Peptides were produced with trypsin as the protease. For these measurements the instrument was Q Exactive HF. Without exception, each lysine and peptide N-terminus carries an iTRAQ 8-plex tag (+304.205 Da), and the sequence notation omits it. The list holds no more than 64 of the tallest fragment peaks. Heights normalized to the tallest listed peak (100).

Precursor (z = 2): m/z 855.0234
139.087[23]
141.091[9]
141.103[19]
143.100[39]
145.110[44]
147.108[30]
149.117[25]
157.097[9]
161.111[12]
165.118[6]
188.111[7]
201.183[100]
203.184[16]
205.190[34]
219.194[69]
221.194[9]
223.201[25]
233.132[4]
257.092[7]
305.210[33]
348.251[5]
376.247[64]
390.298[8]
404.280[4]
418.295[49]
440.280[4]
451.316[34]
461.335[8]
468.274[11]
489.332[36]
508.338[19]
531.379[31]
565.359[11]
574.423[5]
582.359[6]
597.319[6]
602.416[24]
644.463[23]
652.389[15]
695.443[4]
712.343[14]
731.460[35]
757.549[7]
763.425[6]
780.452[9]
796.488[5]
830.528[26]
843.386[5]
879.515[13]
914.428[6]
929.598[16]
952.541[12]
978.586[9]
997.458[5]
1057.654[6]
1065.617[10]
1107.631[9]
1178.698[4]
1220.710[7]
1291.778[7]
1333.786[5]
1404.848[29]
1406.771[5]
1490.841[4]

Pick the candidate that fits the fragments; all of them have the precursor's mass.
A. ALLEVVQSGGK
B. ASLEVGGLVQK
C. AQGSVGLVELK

Candidate A. Counting the matched b and y ions gives 17 for A, 3 for B and 3 for C.

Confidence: very high
Fragment assignments:
m/z 376.25: b1
m/z 489.33: b2
m/z 731.46: b4
m/z 451.32: y1
m/z 305.21: tag ion
m/z 830.53: b5
m/z 602.42: b3
m/z 508.34: y2
m/z 929.60: b6
m/z 652.39: y4
m/z 879.52: y6
m/z 565.36: y3
m/z 1107.63: y8
m/z 978.59: y7
m/z 780.45: y5
m/z 461.34: a2
m/z 1220.71: y9
m/z 763.43: y5-NH3
m/z 1057.65: b7
m/z 1333.79: y10
m/z 348.25: a1
m/z 574.42: a3
Probably co-isolated: LLIIGNSSVGK (2+), giving b2 531.38, b3 644.46, b4 757.55, y8 1065.62, y9 1178.70, y10 1291.78